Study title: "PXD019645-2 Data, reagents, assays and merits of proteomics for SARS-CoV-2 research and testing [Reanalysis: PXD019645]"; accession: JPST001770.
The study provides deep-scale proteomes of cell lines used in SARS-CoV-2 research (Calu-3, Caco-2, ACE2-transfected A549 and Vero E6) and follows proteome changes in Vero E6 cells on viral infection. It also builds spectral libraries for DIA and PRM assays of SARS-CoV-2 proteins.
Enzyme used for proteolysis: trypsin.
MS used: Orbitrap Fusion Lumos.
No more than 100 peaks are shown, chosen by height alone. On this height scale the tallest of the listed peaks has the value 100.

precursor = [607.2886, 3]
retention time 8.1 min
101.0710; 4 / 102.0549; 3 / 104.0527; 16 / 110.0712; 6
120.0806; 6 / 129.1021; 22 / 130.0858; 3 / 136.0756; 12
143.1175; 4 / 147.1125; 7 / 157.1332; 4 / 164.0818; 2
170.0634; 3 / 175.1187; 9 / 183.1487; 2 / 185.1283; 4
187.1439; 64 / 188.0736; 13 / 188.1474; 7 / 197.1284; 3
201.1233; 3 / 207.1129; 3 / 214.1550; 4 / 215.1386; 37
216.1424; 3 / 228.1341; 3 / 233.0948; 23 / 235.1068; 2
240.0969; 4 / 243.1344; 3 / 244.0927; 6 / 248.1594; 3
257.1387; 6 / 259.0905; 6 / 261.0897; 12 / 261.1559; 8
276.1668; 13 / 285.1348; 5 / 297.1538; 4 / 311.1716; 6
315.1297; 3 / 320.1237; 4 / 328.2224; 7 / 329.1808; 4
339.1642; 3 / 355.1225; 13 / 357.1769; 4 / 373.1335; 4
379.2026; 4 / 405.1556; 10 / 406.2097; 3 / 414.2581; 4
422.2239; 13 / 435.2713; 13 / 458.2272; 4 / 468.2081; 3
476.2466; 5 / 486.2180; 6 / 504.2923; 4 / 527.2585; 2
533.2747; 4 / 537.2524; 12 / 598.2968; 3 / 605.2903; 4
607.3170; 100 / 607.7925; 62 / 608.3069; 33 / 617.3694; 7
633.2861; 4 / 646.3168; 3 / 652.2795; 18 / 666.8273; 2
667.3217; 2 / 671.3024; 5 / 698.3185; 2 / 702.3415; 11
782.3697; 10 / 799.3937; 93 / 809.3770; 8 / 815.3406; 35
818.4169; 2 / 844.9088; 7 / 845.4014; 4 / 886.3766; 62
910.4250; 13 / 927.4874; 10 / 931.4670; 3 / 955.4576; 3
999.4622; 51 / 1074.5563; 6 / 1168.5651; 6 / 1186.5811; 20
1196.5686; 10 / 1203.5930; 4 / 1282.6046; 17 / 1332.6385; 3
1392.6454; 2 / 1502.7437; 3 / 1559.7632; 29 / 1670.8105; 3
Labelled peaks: 101.0710: Imm-Q; 102.0549: Imm-E; 104.0527: Imm-M; 120.0806: Imm-F; 129.1021: y1-H2O; 130.0858: y1-NH3; 147.1125: y1; 228.1341: int. GGI; 233.0948: a2; 244.0927: int. EGG; 261.0897: b2; 357.1769: int. EGGI; 476.2466: y4; 605.2903: y5; 666.8273: y11++; 702.3415: y6; 782.3697: y7-NH3; 799.3937: y7; 844.9088: y15++; 910.4250: prec++; 927.4874: y8; 1074.5563: y9; 1186.5811: y10-NH3; 1203.5930: y10; 1332.6385: y11; 1502.7437: y13; 1559.7632: y14; 1670.8105: y15-H2O
Potential peptides:
1. MEGGIEEFKPPESNQK [very strong, 98%]
Calculated monoisotopic mass: 1818.8458 Da
Explained intensity: 29%
Cleavages seen: 12 of 15
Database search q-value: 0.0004
Neutral mass: 1818.844 Da